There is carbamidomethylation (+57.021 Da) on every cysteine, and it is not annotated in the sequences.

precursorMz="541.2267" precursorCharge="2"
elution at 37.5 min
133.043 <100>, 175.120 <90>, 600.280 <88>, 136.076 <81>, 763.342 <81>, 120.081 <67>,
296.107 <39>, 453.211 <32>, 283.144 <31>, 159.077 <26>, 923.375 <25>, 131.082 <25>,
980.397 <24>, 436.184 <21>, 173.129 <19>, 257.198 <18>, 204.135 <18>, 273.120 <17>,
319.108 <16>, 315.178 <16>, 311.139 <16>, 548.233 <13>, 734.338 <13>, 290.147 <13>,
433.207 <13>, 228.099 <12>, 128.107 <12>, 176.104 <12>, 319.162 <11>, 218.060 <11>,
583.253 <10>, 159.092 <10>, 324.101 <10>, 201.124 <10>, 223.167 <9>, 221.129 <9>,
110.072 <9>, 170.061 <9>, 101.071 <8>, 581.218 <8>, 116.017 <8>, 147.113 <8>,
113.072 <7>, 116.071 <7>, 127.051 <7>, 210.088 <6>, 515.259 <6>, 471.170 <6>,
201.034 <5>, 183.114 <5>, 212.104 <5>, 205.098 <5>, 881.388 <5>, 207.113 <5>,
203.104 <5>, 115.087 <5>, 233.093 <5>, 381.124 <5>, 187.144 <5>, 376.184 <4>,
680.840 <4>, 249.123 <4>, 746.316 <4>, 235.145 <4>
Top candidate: TGCYFYDR, probability 99%
Modifications: only the fixed ones
Precursor mass error: +5.0 ppm
Share of listed intensity explained: 71%
Backbone bonds with an ion: 7 of 7
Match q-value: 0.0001
From protein: Oligopeptide/dipeptide ABC transporter, ATP-binding protein domain (HMPREF9195_01270, A0AA87NUN2)
Position in protein: 299-306
Stretches of unproven order: none
Peak annotations:
* 120.081 = Imm-F
* 131.082 = a(2)
* 133.043 = Imm-C(cam)
* 136.076 = Imm-Y
* 159.077 = b(2)
* 175.120 = y(1)
* 218.060 = int. GC
* 273.120 = y(2)-NH3
* 283.144 = int. YF-CO
* 290.147 = y(2)
* 296.107 = int. CY-CO
* 311.139 = int. YF
* 319.108 = b(3)
* 324.101 = int. CY
* 381.124 = int. GCY
* 436.184 = y(3)-NH3
* 453.211 = y(3)
* 471.170 = int. CYF
* 583.253 = y(4)-NH3
* 600.280 = y(4)
* 746.316 = y(5)-NH3
* 763.342 = y(5)
* 923.375 = y(6)
* 980.397 = y(7)

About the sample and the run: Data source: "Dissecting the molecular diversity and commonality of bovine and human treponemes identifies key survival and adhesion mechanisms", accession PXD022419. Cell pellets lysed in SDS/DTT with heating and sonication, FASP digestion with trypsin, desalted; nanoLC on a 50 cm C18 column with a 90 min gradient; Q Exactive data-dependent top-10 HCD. enzyme=trypsin. What were the spectra measured on? Q Exactive.